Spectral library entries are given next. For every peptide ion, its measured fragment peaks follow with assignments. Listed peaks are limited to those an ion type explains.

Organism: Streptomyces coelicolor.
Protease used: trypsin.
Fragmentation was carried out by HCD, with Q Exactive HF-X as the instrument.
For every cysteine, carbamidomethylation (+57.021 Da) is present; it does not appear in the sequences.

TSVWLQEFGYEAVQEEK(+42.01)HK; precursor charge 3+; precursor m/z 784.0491
101.071: 23 "immonium Q"
110.072: 52 "immonium H"
120.081: 26 "immonium F"
126.091: 17 "immonium K(ac)-NH3"
129.102: 21 "y1-H2O"
136.076: 40 "immonium Y"
159.091: 100 "immonium W"
161.092: 26 "a2"
171.076: 26 "b2-H2O"
189.087: 49 "b2"
230.113: 11 "internal-QE-CO"
242.149: 30 "internal-LQ"
258.108: 26 "internal-QE"
258.159: 16 "internal-VW-CO"
266.161: 15 "y2-H2O"
270.144: 73 "b3-H2O"
272.175: 37 "internal-WL-CO"
284.171: 25 "y2"
286.154: 31 "internal-VW"
288.156: 20 "b3"
300.170: 18 "internal-WL"
371.192: 18 "internal-LQE"
428.228: 13 "internal-WLQ"
454.277: 18 "y3"
474.234: 24 "b4"
583.322: 17 "y4"
680.332: 12 "y11^2"
712.361: 25 "y5"
753.864: 14 "y12^2"
754.371: 16 "y12^2+i"
823.397: 21 "y6-NH3"
840.422: 38 "y6"
873.411: 19 "y14-H2O^2"
873.905: 36 "y14-NH3^2"
882.417: 13 "y14^2"
938.963: 13 "y15^2"
1010.525: 38 "y8"
1139.567: 26 "y9"
1359.652: 21 "y11"
Match confidence: 99%